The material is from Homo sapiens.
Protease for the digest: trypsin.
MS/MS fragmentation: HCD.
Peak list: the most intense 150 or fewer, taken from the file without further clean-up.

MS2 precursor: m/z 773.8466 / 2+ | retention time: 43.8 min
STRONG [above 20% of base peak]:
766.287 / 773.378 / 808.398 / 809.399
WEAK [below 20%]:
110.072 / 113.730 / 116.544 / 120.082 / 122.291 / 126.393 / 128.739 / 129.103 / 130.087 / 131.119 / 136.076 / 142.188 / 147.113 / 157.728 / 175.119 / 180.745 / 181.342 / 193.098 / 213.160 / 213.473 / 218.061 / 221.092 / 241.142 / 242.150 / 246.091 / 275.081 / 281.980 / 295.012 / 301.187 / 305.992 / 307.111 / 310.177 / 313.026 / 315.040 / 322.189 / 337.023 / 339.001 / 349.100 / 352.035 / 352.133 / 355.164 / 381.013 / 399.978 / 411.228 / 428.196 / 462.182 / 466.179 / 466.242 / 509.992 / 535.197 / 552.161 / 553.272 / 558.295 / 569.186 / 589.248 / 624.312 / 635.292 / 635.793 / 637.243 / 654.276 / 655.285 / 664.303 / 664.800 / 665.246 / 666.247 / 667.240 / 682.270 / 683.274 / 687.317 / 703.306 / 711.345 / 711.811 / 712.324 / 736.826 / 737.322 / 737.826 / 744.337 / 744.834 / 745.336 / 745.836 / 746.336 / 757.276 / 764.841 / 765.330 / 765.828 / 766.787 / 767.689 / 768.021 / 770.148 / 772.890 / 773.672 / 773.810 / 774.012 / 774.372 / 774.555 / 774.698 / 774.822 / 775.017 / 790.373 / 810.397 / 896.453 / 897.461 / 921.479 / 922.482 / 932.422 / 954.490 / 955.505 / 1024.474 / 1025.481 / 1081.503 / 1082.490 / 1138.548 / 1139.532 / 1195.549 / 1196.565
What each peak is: 175.119 y1 | 322.189 y2 | 466.242 y4 | 553.272 y5 | 624.312 y6 | 711.345 y7 | 808.398 y8 | 921.479 y9 | 1081.503 y10 | 1195.549 y11 | 745.336 y13++ | 221.092 b2 | 352.133 b3 | 466.179 b4 | 736.826 y13-NH3++ | 193.098 a2 | 764.841 parent-H2O++ | 765.330 parent-NH3++ | 246.091 int(MN) | 275.081 int(NC[Carbamidomethyl]) | 569.186 int(YMNC[Carbamidomethyl]) | 120.082 imm F | 136.076 imm Y | 737.322 y13-NH3++ 13C | 745.836 y13++ 13C | 746.336 y13++ 13C2 | 765.828 parent-NH3++ 13C | 809.399 y8 13C | 810.397 y8 13C2 | 922.482 y9 13C
Candidate peptides:
#1 GYMNC[Carbamidomethyl]LPSASGSFR, probability 0.99
Mods: carbamidomethylation on C5 | Formula: C65H99N19O21S2 | Calculated monoisotopic mass: 1545.6704 Da | Mass error: +5.3 ppm | Explained intensity: 40% | Backbone bonds with an ion: 12 of 13 | Protein match: E-selectin (SELE, P16581) | Neutral mass: 1545.679 Da | Residues the ladder does not order: G11-S12